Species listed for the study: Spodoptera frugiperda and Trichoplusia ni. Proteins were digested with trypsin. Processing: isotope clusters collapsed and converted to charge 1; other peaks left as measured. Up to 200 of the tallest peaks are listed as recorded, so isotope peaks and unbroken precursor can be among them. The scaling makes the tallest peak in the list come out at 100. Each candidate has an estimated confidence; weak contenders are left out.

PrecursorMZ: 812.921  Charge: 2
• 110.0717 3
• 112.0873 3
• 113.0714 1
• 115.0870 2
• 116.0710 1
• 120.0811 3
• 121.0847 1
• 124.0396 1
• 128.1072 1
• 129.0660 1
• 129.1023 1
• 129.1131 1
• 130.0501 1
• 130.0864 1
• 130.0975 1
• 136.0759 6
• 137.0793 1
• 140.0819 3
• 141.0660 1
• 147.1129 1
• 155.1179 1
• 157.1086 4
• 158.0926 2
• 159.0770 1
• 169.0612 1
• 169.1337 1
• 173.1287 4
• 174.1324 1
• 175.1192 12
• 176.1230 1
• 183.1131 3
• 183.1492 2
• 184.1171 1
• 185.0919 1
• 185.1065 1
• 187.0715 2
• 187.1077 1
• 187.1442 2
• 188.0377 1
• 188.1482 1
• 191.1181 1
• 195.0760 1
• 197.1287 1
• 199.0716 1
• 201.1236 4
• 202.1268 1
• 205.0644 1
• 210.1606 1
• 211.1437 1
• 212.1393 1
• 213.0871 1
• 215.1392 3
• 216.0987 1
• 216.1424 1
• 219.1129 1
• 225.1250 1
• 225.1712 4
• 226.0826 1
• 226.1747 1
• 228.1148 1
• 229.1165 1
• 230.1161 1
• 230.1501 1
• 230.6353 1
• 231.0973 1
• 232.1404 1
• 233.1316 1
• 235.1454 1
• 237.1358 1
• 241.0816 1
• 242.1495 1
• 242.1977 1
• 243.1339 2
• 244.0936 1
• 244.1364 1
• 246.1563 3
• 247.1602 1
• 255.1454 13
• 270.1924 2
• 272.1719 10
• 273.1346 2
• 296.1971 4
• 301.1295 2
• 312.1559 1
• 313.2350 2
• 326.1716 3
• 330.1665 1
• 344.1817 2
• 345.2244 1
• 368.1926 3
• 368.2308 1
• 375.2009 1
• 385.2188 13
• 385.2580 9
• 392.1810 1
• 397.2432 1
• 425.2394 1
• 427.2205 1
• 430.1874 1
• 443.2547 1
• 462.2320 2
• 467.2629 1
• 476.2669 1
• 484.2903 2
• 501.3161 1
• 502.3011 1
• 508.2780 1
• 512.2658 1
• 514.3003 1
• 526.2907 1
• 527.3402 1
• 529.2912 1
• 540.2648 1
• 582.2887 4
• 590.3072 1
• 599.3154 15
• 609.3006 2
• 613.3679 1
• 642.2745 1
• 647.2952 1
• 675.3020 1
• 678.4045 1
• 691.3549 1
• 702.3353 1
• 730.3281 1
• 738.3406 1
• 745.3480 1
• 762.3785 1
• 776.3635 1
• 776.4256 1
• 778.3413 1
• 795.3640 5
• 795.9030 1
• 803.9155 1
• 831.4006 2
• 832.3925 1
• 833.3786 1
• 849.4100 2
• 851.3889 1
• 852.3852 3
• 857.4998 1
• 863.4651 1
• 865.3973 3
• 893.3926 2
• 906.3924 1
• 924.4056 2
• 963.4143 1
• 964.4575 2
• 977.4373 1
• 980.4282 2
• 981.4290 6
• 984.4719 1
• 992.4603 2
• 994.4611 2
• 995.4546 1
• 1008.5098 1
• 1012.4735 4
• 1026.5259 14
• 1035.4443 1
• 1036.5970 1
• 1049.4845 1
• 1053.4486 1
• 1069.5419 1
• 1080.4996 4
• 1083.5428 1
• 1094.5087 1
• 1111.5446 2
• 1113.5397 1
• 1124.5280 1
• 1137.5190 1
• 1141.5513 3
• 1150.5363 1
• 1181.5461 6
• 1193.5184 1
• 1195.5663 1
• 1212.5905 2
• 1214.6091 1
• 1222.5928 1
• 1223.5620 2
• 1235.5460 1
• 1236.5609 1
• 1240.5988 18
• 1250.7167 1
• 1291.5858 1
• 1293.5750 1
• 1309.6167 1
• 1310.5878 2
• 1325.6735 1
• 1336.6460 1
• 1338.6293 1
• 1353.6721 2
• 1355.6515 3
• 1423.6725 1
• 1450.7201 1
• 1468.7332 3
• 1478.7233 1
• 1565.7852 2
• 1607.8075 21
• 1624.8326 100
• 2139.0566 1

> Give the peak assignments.
175.12 is y1+; 272.17 is y2+; 385.26 is y3+; 514.30 is y4+; 613.37 is y5+; 776.43 is y6+; 863.47 is y7+; 1026.53 is y8+; 1141.55 is y9+; 1355.65 is y11+; 1468.73 is y12+; 270.19 is b2+; 385.22 is b3+; 484.29 is b4+; 599.32 is b5+; 762.38 is b6+; 849.41 is b7+; 1012.47 is b8+; 1111.54 is b9+; 1353.67 is b11+; 1450.72 is b12+; 157.11 is y1-H2O+; 158.09 is y1-NH3+; 255.15 is y2-NH3+; 368.23 is y3-NH3+; 1008.51 is y8-H2O+; 1124.53 is y9-NH3+; 1338.63 is y11-NH3+; 368.19 is b3-NH3+; 467.26 is b4-NH3+; 582.29 is b5-NH3+; 745.35 is b6-NH3+; 831.40 is b7-H2O+; 832.39 is b7-NH3+; 994.46 is b8-H2O+; 1094.51 is b9-NH3+; 1223.56 is b10-NH3+; 1336.65 is b11-NH3+; 129.11 is a1+; 242.20 is a2+; 1083.54 is a9+; 1325.67 is a11+; 803.92 is precursor-H2O++; 1624.83 is precursor+; 392.18 is int YVE; 112.09 is immonium R-NH3; 136.08 is immonium Y; 137.08 is immonium Y 13C; 176.12 is y1+ 13C

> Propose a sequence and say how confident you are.
RIDVDYSYVEIPR
Probability correct: 0.99

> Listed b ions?
b2, b3, b4, b5, b6, b7, b8, b9, b11 and b12.

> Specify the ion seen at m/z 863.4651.
m/z 863.4651, ion y7+, the last 7 residues (SYVEIPR), charge 1+.

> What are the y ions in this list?
y1, y2, y3, y4, y5, y6, y7, y8, y9, y11 and y12.

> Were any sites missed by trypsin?
Yes: after R1 (1 in all).